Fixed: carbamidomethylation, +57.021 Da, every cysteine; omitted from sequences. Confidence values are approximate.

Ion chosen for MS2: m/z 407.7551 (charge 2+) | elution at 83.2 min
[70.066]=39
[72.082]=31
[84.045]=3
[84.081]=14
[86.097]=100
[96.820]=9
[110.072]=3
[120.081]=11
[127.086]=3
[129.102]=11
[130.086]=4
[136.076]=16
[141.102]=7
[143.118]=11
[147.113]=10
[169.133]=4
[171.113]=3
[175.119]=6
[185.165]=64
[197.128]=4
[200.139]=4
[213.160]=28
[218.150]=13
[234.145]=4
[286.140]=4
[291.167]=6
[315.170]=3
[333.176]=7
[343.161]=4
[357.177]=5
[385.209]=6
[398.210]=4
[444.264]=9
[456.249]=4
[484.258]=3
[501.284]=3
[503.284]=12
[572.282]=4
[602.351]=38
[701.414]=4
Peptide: IVVGIDAK
Confidence in the match: very high, 99%
Modifications: none; Molecular formula: C37H67N9O11; Mass error: -0.4 ppm; Explained intensity: 72%; Bonds covered: 6 of 7; Neutral mass: 813.496 Da; Residues the ladder does not order: G4-I5
Explained peaks:
[70.066]=39 "none"
[72.082]=31 "immonium V"
[84.045]=3 "none"
[84.081]=14 "immonium K-NH3"
[86.097]=100 "immonium L/I"
[96.820]=9 "none"
[110.072]=3 "none"
[120.081]=11 "none"
[127.086]=3 "none"
[129.102]=11 "y1-H2O+"
[130.086]=4 "y1-NH3+"
[136.076]=16 "none"
[141.102]=7 "none"
[143.118]=11 "int. GI-CO"
[147.113]=10 "y1+"
[169.133]=4 "none"
[171.113]=3 "int. GI"
[175.119]=6 "none"
[185.165]=64 "a2+"
[197.128]=4 "none"
[200.139]=4 "y2-H2O+"
[213.160]=28 "b2+"
[218.150]=13 "y2+"
[234.145]=4 "none"
[286.140]=4 "int. GID"
[291.167]=6 "none"
[315.170]=3 "y3-H2O+"
[333.176]=7 "y3+"
[343.161]=4 "none"
[357.177]=5 "int. GIDA"
[385.209]=6 "int. VGID"
[398.210]=4 "none"
[444.264]=9 "none"
[456.249]=4 "none"
[484.258]=3 "none"
[501.284]=3 "none"
[503.284]=12 "y5+"
[572.282]=4 "none"
[602.351]=38 "y6+"
[701.414]=4 "y7+"

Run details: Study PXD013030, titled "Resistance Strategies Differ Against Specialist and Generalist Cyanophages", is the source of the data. The sample: organism: Synechococcus; treatment: uninfected. Enzyme used for proteolysis: trypsin. The instrument was Q Exactive, and the fragmentation method was HCD.